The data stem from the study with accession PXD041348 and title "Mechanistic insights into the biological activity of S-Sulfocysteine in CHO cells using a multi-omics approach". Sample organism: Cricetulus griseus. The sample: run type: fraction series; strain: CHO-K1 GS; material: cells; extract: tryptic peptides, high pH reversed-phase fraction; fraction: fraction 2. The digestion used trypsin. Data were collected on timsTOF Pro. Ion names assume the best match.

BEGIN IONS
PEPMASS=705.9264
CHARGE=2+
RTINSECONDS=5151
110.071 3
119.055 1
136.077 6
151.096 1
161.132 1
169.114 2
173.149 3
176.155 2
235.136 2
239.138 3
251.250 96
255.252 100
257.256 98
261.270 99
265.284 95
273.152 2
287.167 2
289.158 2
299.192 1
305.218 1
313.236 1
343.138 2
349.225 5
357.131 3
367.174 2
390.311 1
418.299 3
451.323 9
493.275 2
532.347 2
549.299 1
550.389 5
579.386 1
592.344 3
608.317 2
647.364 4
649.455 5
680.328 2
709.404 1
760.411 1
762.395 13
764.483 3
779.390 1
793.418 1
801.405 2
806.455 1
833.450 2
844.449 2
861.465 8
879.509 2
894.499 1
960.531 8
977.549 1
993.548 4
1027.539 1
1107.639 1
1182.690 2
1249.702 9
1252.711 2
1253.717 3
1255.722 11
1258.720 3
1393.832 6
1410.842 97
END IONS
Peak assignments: 451.323 y1+ +K[TMTpro], 550.389 y2+ +V, 649.455 y3+ +V, 764.483 y4+ +D, 879.509 y5+ +D, 993.548 y6+ +N, 418.299 b1+ +[TMTpro]-L, 532.347 b2+ +N, 647.364 b3+ +D, 762.395 b4+ +D, 861.465 b5+ +V, 960.531 b6+ +V, 1410.842 p+
Likeliest peptide: [TMTpro]-LNDDVVK[TMTpro]
Confidence in the match: 85%
Modified residues: a TMTpro tag on the N-terminus and a TMTpro tag on K7
Chemical formula: C50[13C]14H109N11[15N]4O19
Precursor mass error: +0.5 ppm
Intensity explained: 21%
Cleavages seen: 6 of 6
Source protein: Caveolin (Cav1, A0A8C2MM44)
Position in protein: 59-65
Peptide ends: one end was not made by the enzyme
Residues whose order the peaks leave open: none